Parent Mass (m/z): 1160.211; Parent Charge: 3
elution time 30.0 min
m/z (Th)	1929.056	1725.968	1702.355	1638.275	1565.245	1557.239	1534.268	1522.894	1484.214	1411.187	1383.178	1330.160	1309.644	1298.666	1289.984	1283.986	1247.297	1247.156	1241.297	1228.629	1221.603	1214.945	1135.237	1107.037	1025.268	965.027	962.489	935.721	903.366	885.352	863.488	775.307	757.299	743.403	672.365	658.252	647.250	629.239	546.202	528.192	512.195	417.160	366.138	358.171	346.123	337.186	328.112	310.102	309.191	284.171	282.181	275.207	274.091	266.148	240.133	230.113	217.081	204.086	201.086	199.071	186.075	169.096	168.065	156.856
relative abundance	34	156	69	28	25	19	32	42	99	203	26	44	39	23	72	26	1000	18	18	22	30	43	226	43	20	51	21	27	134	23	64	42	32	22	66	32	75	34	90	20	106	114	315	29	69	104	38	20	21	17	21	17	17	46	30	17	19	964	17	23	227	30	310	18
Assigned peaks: none
Top candidate: not identified
Neutral mass: 3477.611 Da

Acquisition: Enzymatic digestion was performed using trypsin. Fragmentation = HCD.